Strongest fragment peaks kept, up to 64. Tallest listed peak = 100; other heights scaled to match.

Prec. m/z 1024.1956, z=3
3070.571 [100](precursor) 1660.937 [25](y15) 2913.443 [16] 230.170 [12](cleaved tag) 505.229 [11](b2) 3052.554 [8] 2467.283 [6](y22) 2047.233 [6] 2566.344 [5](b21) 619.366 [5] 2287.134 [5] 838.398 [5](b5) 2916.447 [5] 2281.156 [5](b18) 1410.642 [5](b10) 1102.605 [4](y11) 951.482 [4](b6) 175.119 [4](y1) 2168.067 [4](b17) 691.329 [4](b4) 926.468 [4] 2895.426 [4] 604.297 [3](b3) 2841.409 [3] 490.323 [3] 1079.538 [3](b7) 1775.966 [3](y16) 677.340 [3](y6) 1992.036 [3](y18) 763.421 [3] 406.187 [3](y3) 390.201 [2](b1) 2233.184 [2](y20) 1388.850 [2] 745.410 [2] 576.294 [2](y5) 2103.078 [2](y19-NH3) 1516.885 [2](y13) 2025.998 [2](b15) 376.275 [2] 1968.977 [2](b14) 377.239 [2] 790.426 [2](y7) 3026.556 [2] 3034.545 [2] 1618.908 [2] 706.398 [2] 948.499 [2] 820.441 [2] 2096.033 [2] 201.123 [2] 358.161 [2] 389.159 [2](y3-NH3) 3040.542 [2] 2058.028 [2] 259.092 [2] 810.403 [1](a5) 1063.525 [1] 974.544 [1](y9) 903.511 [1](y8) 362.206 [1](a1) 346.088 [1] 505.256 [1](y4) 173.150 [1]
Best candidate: (+229.16)-C(+57.02)DVSFLQSEDGSGK(+229.16)GAALITAVAC(+57.02)R
Match confidence: firm, 99%
Could also be: nothing close
Elemental formula: C124[13C]8H218N34[15N]2O43S2; Share of listed intensity explained: 72%; Cleavages seen: 20 of 24; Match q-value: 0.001

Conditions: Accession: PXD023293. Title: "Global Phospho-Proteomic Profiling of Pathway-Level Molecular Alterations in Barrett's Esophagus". Organism(s): Homo sapiens. Proteins were subjected to digestion with trypsin. Measurements were performed with Q Exactive HF-X as the instrument. The software merged each recognised isotope cluster into one peak at charge 1.